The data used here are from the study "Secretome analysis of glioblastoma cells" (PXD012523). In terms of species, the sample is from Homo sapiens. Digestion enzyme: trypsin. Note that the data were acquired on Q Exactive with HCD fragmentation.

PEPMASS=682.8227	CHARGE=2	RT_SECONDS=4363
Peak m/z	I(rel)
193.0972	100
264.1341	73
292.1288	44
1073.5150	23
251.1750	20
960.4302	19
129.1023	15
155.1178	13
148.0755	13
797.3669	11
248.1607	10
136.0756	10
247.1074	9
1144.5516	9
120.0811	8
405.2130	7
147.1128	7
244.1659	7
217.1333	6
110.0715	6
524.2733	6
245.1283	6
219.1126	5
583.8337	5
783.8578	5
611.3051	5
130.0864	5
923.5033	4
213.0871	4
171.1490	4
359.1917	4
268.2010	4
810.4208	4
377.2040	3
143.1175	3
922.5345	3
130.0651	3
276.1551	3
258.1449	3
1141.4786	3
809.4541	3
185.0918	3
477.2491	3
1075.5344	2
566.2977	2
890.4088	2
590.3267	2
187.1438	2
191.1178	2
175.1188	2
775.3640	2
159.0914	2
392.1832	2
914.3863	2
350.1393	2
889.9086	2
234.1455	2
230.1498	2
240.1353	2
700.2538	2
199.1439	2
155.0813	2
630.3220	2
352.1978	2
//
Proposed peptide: [Carbamidomethyl]-YALYDASFETK
Estimated probability: 0.85
Modified residues: carbamidomethylation on the N-terminus
Molecular formula: C63H89N13O21
Calculated monoisotopic mass: 1363.6296 Da
Intensity explained: 67%
Bonds covered: 9 of 10
Fragment ions: y1 (147.1128), y2 (248.1607), y3 (377.2040), y4 (524.2733), y5 (611.3051), y7 (797.3669), y8 (960.4302), y9 (1073.5150), y10 (1144.5516), b2 (292.1288), b3 (405.2130), y1-H2O (129.1023), y1-NH3 (130.0864), y2-H2O (230.1498), y3-H2O (359.1917), a1 (193.0972), a2 (264.1341), LYD internal (392.1832), imm. F (120.0811), imm. Y (136.0756)